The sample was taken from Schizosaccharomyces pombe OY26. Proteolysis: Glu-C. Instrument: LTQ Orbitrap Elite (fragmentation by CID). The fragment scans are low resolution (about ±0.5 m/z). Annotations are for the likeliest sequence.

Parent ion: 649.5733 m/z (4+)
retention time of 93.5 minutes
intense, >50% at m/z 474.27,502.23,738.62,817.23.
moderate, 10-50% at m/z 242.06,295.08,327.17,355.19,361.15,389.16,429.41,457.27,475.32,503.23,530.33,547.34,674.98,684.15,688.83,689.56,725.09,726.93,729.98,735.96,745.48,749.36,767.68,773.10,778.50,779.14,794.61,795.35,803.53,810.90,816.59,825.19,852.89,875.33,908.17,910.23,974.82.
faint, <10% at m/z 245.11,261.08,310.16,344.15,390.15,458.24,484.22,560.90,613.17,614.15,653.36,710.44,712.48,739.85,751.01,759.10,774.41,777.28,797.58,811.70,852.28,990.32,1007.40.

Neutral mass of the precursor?
The expression (m/z − 1.00728) × 4 evaluates to 2594.264 Da.

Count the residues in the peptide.
It has 22 residues.

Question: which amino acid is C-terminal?
The residue is glutamate (E).

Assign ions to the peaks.
245.11 -> y2-NH3, 389.16 -> y6 2+, 502.23 -> b9 2+, 547.34 -> y4 or b5, 560.90 -> y9 2+, 688.83 -> b12 2+, 735.96 -> b19 3+, 738.62 -> b13 2+, 777.28 -> y6, 779.14 -> b20 3+, 795.35 -> b14 2+, 817.23 -> b21 3+, 875.33 -> b8 or y7-NH3, 910.23 -> b16 2+, 974.82 -> b17 2+, 990.32 -> y8-NH3, 1007.40 -> y8

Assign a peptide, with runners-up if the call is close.
AVNDFRDGKFLIVLDDETRENE (0.99)

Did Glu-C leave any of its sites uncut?
The peptide has 2, after E17 and E20.

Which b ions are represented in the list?
b9, b12, b13, b14, b16, b17, b19, b20 and b21.

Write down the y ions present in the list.
y6, y8 and y9.